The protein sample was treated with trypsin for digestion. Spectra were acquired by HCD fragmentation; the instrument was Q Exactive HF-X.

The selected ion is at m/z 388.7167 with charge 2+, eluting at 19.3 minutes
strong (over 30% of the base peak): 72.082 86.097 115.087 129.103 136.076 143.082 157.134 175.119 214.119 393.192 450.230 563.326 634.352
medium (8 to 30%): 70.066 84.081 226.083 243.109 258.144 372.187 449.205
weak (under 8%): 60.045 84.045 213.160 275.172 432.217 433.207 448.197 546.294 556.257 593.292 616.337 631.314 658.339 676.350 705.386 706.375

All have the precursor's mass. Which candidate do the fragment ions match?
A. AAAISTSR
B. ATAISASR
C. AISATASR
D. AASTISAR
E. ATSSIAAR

Best fit: A
Matched b and y ions: 6 for A, 2 for B, 2 for C, 4 for D and 2 for E.

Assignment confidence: 99%
Peak assignments: imm S (60.05), imm L/I (86.10), a(2)+ (115.09), b(2)+ (143.08), y(1)+ (175.12), b(3)+ (214.12), y(4)-H2O+ (432.22), y(4)-NH3+ (433.21), y(4)+ (450.23), y(5)-NH3+ (546.29), y(6)-H2O+ (616.34), y(6)+ (634.35), y(7)+ (705.39)